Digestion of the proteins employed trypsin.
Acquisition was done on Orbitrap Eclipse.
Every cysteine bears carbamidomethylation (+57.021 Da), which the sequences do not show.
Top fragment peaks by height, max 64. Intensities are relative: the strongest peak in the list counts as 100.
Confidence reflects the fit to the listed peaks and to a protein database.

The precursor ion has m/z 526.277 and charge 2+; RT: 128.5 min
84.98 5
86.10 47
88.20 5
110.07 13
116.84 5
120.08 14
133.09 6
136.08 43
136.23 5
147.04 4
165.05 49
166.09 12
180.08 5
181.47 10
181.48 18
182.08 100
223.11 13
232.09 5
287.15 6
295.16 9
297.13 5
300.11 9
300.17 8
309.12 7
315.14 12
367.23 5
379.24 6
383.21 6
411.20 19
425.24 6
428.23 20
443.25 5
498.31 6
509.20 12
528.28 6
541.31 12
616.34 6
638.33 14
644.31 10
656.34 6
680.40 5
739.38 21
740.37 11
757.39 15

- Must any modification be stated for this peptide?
  No, none.

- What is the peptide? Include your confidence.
  QWLIDTLY - secure, 99%

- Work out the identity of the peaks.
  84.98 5 ?
86.10 47 immonium L/I
88.20 5 ?
110.07 13 ?
116.84 5 ?
120.08 14 ?
133.09 6 ?
136.08 43 immonium Y
136.23 5 ?
147.04 4 ?
165.05 49 ?
166.09 12 ?
180.08 5 ?
181.47 10 ?
181.48 18 ?
182.08 100 y1
223.11 13 ?
232.09 5 ?
287.15 6 a2
295.16 9 y2
297.13 5 ?
300.11 9 ?
300.17 8 int WL
309.12 7 ?
315.14 12 b2
367.23 5 ?
379.24 6 ?
383.21 6 ?
411.20 19 b3-NH3
425.24 6 ?
428.23 20 b3
443.25 5 int LIDT
498.31 6 ?
509.20 12 ?
528.28 6 int WLID
541.31 12 b4
616.34 6 ?
638.33 14 b5-H2O
644.31 10 ?
656.34 6 b5
680.40 5 ?
739.38 21 b6-H2O
740.37 11 ?
757.39 15 b6

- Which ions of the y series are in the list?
  y1 and y2.